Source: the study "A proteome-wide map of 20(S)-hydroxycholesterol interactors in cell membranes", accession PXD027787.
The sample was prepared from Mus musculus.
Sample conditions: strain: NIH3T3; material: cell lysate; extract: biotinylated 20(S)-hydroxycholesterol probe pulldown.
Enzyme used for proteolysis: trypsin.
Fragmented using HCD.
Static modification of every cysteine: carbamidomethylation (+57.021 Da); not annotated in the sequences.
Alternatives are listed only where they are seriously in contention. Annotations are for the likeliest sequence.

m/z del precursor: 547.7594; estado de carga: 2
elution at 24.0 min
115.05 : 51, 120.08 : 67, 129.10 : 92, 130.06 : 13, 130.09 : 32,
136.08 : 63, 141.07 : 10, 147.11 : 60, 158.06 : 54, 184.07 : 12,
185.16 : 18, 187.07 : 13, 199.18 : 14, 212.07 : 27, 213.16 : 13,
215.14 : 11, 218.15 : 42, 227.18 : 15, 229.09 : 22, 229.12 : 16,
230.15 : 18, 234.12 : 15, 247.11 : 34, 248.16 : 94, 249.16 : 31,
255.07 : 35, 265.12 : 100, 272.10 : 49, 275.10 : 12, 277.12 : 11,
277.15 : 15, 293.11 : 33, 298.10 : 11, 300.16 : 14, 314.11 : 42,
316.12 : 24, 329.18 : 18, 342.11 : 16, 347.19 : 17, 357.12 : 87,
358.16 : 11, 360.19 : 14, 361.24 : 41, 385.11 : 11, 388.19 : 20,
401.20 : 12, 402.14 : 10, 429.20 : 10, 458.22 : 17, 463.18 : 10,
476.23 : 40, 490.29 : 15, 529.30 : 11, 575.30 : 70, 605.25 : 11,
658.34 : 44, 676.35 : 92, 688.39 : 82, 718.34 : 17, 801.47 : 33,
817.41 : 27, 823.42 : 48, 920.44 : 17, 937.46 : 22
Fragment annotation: y1+ (147.11), y2+ (248.16), y3+ (361.24), y4+ (490.29), y6+ (676.35), y7+ (823.42), y8+ (937.46), b1+ (158.06), b2+ (272.10), y1-H2O+ (129.10), y1-NH3+ (130.09), y2-H2O+ (230.15), y5-H2O+ (529.30), y6-H2O+ (658.34), y8-NH3+ (920.44), b2-NH3+ (255.07), b3-NH3+ (402.14), a1+ (130.06), EGE-H2O internal (298.10), GEI internal (300.16), EGE internal (316.12), GEIT internal (401.20), EGEI internal (429.20), FEGE internal (463.18), F immonium (120.08)
Sequence: [+43.0058]-NNFEGEITK - 0.90
Modified residues: carbamylation on the N-terminus
Formula: C46H71N13O18
Explained intensity: 45%
Cleavages seen: 7 of 8
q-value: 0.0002
Taxon: Mus musculus
Measured neutral mass: 1093.504 Da
Order not shown by the fragments: E4-G5